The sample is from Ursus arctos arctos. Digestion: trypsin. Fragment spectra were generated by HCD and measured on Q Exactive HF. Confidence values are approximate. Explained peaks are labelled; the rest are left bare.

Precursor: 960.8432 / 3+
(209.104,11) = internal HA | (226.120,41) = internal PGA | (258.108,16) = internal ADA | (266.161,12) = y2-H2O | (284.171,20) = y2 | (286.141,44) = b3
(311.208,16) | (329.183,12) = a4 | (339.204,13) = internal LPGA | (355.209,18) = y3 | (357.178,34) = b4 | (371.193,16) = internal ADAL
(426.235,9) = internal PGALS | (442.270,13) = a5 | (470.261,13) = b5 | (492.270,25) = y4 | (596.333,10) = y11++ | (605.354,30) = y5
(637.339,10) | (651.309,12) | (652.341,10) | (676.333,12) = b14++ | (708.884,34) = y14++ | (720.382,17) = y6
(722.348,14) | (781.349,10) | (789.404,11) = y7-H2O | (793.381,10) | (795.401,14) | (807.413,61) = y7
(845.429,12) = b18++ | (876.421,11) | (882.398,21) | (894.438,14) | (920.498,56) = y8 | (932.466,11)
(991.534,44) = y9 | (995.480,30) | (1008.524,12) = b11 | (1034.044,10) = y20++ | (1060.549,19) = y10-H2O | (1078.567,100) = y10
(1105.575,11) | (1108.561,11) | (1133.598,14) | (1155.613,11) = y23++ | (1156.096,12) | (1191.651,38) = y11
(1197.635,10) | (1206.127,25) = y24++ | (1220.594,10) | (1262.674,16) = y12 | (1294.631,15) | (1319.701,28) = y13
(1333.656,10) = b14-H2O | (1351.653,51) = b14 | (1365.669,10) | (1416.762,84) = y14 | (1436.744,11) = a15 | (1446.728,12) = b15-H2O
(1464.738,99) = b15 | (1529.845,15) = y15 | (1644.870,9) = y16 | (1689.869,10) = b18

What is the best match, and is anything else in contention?
VADALTTAAGHLDDLPGALSALSDLHAHK
Confidence: high, 90%